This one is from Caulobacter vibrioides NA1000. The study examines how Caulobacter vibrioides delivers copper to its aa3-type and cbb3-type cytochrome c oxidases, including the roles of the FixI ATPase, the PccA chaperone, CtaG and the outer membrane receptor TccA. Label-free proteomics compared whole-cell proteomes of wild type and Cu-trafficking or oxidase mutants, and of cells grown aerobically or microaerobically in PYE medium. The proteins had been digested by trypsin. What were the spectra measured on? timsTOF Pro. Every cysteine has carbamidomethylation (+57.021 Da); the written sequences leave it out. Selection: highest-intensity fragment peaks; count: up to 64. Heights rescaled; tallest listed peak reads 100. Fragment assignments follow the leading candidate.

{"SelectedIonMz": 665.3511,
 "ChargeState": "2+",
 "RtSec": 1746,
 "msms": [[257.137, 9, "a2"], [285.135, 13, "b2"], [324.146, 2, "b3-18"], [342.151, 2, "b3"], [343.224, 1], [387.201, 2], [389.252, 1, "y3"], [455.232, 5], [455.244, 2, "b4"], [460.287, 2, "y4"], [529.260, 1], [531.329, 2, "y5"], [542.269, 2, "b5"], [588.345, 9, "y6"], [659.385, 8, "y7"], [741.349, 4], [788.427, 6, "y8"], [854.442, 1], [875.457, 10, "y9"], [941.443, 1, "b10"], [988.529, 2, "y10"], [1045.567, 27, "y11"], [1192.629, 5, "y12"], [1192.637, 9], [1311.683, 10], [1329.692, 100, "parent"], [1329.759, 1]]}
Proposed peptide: HFGLSEAGAATIR (99%)
PTMs: none
Calculated mass: 1328.6837 Da
Precursor error: +3.0 ppm
Bond coverage: 10 of 12
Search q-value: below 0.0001
From protein: Aldo/keto reductase family protein (CCNA_03097, A0A0H3CCD3)
Residues: 156-168
Neutral mass: 1328.688 Da
Stretches of unproven order: T11-R13